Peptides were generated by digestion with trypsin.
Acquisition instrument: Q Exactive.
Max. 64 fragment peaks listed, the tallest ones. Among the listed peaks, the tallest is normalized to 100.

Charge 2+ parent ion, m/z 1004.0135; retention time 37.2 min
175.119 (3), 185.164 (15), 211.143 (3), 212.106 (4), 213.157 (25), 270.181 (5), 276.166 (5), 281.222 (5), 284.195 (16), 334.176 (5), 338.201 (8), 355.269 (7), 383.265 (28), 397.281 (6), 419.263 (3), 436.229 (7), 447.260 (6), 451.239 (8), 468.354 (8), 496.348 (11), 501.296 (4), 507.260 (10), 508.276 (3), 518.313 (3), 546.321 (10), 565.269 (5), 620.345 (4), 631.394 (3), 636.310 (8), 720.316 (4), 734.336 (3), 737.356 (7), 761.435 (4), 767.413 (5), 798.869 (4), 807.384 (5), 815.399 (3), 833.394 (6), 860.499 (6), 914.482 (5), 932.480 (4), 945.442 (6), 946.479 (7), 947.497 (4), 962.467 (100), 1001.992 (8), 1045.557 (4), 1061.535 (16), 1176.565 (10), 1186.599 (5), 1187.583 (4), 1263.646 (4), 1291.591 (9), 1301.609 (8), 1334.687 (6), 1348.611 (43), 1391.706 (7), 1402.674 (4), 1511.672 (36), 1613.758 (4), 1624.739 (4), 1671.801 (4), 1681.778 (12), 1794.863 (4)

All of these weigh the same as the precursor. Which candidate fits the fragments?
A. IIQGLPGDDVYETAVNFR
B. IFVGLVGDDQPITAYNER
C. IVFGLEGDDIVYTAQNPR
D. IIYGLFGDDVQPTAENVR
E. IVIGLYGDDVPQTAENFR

Option E. b and y ions matched: 2 for A, 1 for B, 3 for C, 3 for D and 18 for E.

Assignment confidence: 0.99
Labelled peaks:
* 175.119 = y1
* 436.229 = y3
* 565.269 = y4
* 636.310 = y5
* 737.356 = y6
* 962.467 = y8
* 1061.535 = y9
* 1176.565 = y10
* 1291.591 = y11
* 1348.611 = y12
* 1511.672 = y13
* 1681.778 = y15
* 1794.863 = y16
* 213.157 = b2
* 383.265 = b4
* 496.348 = b5
* 946.479 = b9
* 1045.557 = b10
* 945.442 = y8-NH3
* 185.164 = a2
* 355.269 = a4
* 468.354 = a5
* 270.181 = internal VIG
* 284.195 = internal IGL
* 334.176 = internal GLY
* 447.260 = internal IGLY